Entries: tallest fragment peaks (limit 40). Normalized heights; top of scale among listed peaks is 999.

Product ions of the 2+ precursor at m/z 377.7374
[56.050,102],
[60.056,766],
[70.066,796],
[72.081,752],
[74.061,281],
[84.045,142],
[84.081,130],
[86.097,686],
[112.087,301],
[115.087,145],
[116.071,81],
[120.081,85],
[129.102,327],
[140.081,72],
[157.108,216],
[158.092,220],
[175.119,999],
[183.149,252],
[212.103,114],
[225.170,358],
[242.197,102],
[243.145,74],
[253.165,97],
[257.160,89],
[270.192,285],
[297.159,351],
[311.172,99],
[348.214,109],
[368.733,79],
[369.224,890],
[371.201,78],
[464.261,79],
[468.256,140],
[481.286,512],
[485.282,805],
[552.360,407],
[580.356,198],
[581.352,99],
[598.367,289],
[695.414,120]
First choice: RLPGGVR [0.98]
Chemical formula: C32H59N13O8
Error: -0.9 ppm
Cleavages seen: 4 of 6
From protein: Uncharacterized protein (RAM_40810, A0A9R0UD22)
Protein positions: 62-68
Species: Amycolatopsis mediterranei
Observed mass: 753.460 Da
Order not fixed by the main ion series: P3-G5
Marked peaks:
imm. P	70.07
imm. V	72.08
imm. L/I	86.10
imm. R-NH3	112.09
y1-H2O	157.11
y1-NH3	158.09
y1	175.12
internal-PGG	212.10
a2	242.20
y5++	243.15
b2-NH3	253.17
y2-NH3	257.16
b2	270.19
internal-PGGV	311.17
precursor-H2O++	368.73
precursor-NH3++	369.22
y4-NH3	371.20
b5-NH3	464.26
y5-NH3	468.26
b5	481.29
y5	485.28
a6	552.36
b6	580.36
y6	598.37

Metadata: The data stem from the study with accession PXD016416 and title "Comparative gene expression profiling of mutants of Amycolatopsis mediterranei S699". The sample was taken from Amycolatopsis mediterranei S699. Sample conditions: material: cells. Digest: trypsin. Recorded on Q Exactive.